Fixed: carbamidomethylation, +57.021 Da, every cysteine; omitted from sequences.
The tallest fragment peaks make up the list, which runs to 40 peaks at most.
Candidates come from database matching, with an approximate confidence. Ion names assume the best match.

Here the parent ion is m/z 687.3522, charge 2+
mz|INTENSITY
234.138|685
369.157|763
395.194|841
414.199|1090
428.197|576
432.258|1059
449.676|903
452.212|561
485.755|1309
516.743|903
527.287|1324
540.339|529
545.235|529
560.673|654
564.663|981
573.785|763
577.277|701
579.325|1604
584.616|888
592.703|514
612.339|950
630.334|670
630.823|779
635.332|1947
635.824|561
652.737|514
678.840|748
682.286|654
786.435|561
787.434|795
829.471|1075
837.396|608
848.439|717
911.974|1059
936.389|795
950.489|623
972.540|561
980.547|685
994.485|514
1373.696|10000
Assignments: 432.258 -> y4+, 579.325 -> y5+ +F, 829.471 -> y7+ +HL, 573.785 -> y10++ +DAM, 630.334 -> y11++ +I, 414.199 -> b4+, 545.235 -> b5+ +M, 682.286 -> b6+ +H, 678.840 -> precursor-NH3++, 1373.696 -> precursor+
Ranked matches:
  NIDAMHLFGVTR 99%
Formula: C60H96N18O17S; Theoretical neutral mass: 1372.6922 Da; Mass error: -1.7 ppm; Bond coverage: 7 of 11; Source protein: Methyltransferase (CCNA_00227, A0A0H3C429); Species: Caulobacter vibrioides; Peptide ends: one end was not made by the enzyme

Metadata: The sample was prepared from Caulobacter vibrioides NA1000. Experimental condition: strain: NA1000; medium: PYE. Proteins were cut into peptides with trypsin. The instrument was timsTOF Pro.